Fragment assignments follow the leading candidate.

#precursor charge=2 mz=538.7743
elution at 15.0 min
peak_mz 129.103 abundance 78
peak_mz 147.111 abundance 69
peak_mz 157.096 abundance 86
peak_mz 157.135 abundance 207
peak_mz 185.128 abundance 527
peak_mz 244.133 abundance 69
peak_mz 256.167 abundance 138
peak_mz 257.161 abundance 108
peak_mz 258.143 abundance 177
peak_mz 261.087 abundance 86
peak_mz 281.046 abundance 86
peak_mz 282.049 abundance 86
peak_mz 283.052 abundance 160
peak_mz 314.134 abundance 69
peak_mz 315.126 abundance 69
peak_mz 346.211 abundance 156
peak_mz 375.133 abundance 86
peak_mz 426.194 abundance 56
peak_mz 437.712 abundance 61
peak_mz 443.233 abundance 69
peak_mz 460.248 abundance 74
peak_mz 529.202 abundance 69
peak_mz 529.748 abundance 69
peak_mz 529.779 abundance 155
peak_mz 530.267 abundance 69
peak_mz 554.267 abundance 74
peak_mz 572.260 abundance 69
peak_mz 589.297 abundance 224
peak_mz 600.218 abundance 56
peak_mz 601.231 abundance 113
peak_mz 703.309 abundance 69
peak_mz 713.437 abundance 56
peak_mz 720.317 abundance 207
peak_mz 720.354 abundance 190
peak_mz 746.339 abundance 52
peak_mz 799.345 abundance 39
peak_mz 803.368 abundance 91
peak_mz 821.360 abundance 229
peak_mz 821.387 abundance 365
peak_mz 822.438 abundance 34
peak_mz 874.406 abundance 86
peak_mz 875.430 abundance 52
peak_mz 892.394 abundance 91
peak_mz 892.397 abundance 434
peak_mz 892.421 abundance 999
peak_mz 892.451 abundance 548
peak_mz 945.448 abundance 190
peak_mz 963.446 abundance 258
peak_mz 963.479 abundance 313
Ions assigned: 147.111 = y1+ +K, 346.211 = y3+ +AQ, 460.248 = y4+ +N, 589.297 = y5+ +E, 821.387 = y7+ +TM, 892.421 = y8+ +A, 963.446 = y9+ +A, 185.128 = b2+ +IA, 256.167 = b3+ +A, 129.103 = y1-H2O+, 257.161 = y2-H2O+, 258.143 = y2-NH3+, 443.233 = y4-NH3+, 572.260 = y5-NH3+, 703.309 = y6-NH3+, 803.368 = y7-H2O+, 874.406 = y8-H2O+, 437.712 = y8-H2O++, 945.448 = y9-H2O+, 157.135 = a2+, 529.779 = precursor-H2O++, 530.267 = precursor-NH3++, 375.133 = int. MEN
Interpretation: IAATMENAQK - 0.99
Elemental formula: C44H77N13O16S | Monoisotopic mass: 1075.5332 Da | Precursor error: +0.8 ppm | Bond coverage: 7 of 9 | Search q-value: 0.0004 | Protein match: Maltose/maltodextrin-binding periplasmic protein (malE, P0AEY0) | Residues: 343-352 | Species: Escherichia coli | Residues the ladder does not order: T4-M5, A8-Q9

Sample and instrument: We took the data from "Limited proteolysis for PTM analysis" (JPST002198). Purified protein subjected to limited proteolysis with trypsin; peptides analysed by LC-MS/MS on a TripleTOF 5600. The peptides result from digestion with trypsin. Note that the instrument was TripleTOF 5600.